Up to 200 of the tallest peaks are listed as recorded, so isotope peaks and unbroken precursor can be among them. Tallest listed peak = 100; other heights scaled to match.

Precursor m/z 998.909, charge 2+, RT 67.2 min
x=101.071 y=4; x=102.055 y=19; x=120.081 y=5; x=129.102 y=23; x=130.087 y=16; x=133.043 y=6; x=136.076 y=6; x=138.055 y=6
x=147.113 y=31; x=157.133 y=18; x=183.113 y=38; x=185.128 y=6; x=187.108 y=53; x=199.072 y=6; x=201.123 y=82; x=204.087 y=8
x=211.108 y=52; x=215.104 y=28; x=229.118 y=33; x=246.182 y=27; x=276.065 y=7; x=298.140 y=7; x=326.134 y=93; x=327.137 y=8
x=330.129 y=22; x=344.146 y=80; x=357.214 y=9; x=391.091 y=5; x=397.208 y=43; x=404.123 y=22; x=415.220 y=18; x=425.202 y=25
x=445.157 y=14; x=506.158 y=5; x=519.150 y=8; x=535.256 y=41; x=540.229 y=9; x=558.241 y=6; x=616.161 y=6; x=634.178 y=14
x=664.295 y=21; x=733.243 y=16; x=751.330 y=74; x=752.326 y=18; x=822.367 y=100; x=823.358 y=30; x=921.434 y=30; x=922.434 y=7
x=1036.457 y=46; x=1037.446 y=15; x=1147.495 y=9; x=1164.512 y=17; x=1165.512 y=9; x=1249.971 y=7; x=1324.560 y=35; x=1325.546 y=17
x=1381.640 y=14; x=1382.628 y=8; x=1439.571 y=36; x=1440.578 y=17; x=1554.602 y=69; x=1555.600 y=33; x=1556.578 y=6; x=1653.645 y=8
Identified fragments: 147.113 y(1), 246.182 y(2), 535.256 y(4), 664.295 y(5), 751.330 y(6), 822.367 y(7), 921.434 y(8), 1036.457 y(9), 1164.512 y(10), 1324.560 y(11), 1439.571 y(12), 1554.602 y(13), 229.118 b(2), 344.146 b(3), 558.241 b(5), 129.102 y(1)-H2O, 130.087 y(1)-NH3, 357.214 y(3)-H2O, 1147.495 y(10)-NH3, 211.108 b(2)-H2O, 326.134 b(3)-H2O, 425.202 b(4)-H2O, 540.229 b(5)-H2O, 102.055 a(1), 201.123 a(2), 187.108 int(VD-CO), 215.104 int(VD), 276.065 int(DC[Carbamidomethyl]), 330.129 int(DVD), 391.091 int(DDC[Carbamidomethyl]), 404.123 int(DC[Carbamidomethyl]Q), 445.157 int(DVDD), 506.158 int(SEC[Carbamidomethyl]E), 519.150 int(DDC[Carbamidomethyl]Q), 101.071 imm Q, 133.043 imm C(cam), 327.137 b(3)-H2O 13C, 752.326 y(6) 13C, 922.434 y(8) 13C, 1165.512 y(10) 13C, 1440.578 y(12) 13C, 1555.600 y(13) 13C
Call: EVDVDDC[Carbamidomethyl]QDVASEC[Carbamidomethyl]EVK (prob. 99%)
Monoisotopic mass: 1995.8038 Da | Intensity explained: 80% | Bond coverage: 14 of 16 | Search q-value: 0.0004 | Observed mass: 1995.803 Da | Peptide ends: one end was not made by the enzyme

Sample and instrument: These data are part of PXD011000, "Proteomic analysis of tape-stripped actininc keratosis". organism=Homo sapiens. Experimental condition: material: skin stratum corneum (tape strip); clinical group: actinic keratosis lesion. Protease used: trypsin. Instrument: Q Exactive (fragmentation by HCD).